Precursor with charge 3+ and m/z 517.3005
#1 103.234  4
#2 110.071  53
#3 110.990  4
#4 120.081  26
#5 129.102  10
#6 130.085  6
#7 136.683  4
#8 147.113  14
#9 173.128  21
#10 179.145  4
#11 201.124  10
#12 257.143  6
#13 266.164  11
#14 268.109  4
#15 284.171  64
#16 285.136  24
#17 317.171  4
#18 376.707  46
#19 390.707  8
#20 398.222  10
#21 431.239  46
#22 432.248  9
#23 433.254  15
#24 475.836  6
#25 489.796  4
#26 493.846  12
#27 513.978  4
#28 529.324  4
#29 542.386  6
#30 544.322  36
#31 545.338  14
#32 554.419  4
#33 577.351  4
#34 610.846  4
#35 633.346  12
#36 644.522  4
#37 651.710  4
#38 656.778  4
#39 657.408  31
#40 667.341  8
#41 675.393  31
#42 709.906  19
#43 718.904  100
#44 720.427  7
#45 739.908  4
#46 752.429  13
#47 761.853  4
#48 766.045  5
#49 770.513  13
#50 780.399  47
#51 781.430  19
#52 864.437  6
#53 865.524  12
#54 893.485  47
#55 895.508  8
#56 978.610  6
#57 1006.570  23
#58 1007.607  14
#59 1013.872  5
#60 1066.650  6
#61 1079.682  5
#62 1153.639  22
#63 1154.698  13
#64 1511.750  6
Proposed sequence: LSFREFLLIFHK
How sure: very high, 99%
Calculated mass: 1548.8817 Da
Matched intensity: 62%
Species: Homo sapiens
Order taken from the database: F3-E5
Labelled peaks:
110.071 imm H
120.081 imm F
129.102 y1-H2O
130.085 y1-NH3
147.113 y1
173.128 a2
201.124 b2
284.171 y2
285.136 int(FH)
317.171 b5++
390.707 b6++
431.239 y3
544.322 y4
657.408 y5
675.393 y10++
709.906 y11-H2O++
718.904 y11++
780.399 b6
893.485 b7
1006.570 b8

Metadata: Derived from Homo sapiens. Enzyme: trypsin. The technique used to fragment the peptides was HCD.